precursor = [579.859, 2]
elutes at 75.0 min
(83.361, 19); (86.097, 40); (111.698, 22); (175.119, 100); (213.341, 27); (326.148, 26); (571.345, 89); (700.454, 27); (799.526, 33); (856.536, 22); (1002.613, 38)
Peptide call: RGLFLLVGQR
Certainty: 99%
Also possible: none found
Modifications: none
Explained intensity: 79%
Cleavages seen: 5 of 9
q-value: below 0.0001
Stretches of unproven order: G2-L6
Peak annotations: 86.097 = Imm-L/I, 175.119 = y1, 571.345 = p-NH3++, 700.454 = b6, 799.526 = b7, 856.536 = b8, 1002.613 = y9

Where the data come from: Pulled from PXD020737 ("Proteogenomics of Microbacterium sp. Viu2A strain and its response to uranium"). The specimen is from Microbacterium sp. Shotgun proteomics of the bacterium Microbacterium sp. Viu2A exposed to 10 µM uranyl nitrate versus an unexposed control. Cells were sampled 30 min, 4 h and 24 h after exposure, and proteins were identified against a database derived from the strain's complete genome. Conditions of this sample: strain: Viu2A. The peptides result from digestion with trypsin. Tandem mass spectra were obtained on Q Exactive HF.